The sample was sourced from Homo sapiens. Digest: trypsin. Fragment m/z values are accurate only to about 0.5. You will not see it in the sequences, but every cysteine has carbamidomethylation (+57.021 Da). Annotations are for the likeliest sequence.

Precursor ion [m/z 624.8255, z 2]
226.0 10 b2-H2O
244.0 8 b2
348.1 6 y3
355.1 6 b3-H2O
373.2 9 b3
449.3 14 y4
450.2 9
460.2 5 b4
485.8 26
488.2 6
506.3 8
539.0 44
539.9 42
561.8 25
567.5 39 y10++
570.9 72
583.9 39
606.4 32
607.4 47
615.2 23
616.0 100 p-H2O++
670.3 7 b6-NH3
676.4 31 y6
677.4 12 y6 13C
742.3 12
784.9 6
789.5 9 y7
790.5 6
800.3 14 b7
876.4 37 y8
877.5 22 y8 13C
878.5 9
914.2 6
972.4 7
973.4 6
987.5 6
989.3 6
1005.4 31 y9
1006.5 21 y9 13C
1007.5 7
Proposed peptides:
1. DKESINITNSK (99%)
Formula: C51H89N15O21 | Theoretical neutral mass: 1247.6357 Da | Mass error: +0.6 ppm | Cleavages seen: 7 of 10 | Protein: Ankyrin repeat domain-containing protein 12 (ANKRD12, Q6UB98) | Organism: Homo sapiens | Observed mass: 1247.636 Da